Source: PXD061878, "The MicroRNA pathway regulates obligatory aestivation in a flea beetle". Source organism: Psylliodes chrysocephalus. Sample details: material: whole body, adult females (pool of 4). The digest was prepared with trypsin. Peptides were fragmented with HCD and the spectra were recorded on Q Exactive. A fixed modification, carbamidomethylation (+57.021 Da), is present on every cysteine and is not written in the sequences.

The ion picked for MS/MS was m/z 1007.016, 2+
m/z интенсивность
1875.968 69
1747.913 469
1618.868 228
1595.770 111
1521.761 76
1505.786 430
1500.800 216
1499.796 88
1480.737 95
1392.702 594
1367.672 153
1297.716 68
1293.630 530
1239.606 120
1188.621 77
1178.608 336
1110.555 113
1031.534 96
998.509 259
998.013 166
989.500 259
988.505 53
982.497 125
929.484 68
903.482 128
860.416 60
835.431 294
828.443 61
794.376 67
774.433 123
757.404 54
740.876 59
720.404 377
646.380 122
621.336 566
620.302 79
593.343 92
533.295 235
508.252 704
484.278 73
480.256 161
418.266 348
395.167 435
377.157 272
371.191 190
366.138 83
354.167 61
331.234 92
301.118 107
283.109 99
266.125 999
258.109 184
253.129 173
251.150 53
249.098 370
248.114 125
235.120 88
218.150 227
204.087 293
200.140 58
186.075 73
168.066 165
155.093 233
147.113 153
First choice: HQEIIVDFQEQIDSLAK, secure
Modified residues: none; Cleavages seen: 16 of 16; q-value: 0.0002; Protein: Paramyosin (PSYICH_LOCUS13448, A0A9P0GES1); Residues: 124-140; Organism: Psylliodes chrysocephalus
Peaks accounted for:
  266.125 b2
  508.252 b4
  1392.702 y12
  621.336 b5
  1293.630 y11
  1747.913 y15
  395.167 b3
  1505.786 y13
  720.404 b6
  249.098 b2-NH3
  418.266 y4
  1178.608 y10
  835.431 b7
  377.157 b3-H2O
  998.509 precursor-NH3 2+
  533.295 y5
  1618.868 y14
  218.150 y2
  371.191 QEI internal
  258.109 QE internal
  998.013 precursor-H2O 2+
  480.256 a4
  147.113 y1
  903.482 y8
  248.114 b2-H2O
  982.497 b8
  774.433 y7
  646.380 y6
  1239.606 b10
  1110.555 b9
  1595.770 b13
  1031.534 y9
  1480.737 b12
  331.234 y3
  593.343 a5
  620.302 b10 2+
  484.278 QEII internal
  1875.968 y16
  929.484 y16-H2O 2+
  740.876 b12 2+
  200.140 y2-H2O
  757.404 y7-NH3